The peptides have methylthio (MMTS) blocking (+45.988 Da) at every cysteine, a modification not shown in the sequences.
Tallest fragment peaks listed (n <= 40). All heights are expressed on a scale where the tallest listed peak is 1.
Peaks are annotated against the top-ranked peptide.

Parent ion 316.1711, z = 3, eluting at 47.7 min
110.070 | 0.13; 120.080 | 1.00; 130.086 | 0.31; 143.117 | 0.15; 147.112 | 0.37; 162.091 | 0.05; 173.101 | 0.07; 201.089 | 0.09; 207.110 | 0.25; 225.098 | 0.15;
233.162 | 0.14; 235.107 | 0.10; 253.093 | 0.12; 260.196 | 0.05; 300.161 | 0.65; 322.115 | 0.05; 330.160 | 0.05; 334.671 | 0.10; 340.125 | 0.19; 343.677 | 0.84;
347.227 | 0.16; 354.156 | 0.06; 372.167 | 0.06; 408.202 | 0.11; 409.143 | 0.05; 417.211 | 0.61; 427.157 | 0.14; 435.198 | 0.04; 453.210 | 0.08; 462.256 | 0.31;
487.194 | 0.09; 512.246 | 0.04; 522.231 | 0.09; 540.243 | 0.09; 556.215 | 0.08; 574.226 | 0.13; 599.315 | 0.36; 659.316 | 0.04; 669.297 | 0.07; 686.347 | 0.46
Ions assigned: 147.112 is y1; 260.196 is y2; 347.227 is y3; 462.256 is y4; 599.315 is y5; 300.161 is y5 2+; 686.347 is y6; 343.677 is y6 2+; 417.211 is y7 2+; 130.086 is y1-NH3; 334.671 is y6-H2O 2+; 408.202 is y7-H2O 2+; 669.297 is b6-H2O; 233.162 is a2; 225.098 is internal-SH; 235.107 is internal-FS; 253.093 is internal-HD; 322.115 is internal-SHD-H2O; 340.125 is internal-SHD; 354.156 is internal-FSH-H2O; 372.167 is internal-FSH; 427.157 is internal-SHDS; 453.210 is internal-HDSL; 487.194 is internal-FSHD; 110.070 is immonium H; 120.080 is immonium F
Match: LFSHDSLK (prob. 0.99)
Elemental formula: C43H67N11O13
Theoretical neutral mass: 945.4920 Da
Error: -0.5 ppm
Share of listed intensity explained: 85%
Cleavages seen: 7 of 7
Measured neutral mass: 945.491 Da

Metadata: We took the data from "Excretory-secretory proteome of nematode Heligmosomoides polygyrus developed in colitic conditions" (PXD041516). The sample comes from Heligmosomoides polygyrus bakeri. Conditions of this sample: material: excretory-secretory products; time: L4 stage (6 days post infection). Protease: trypsin. The instrument used was LTQ Orbitrap Elite.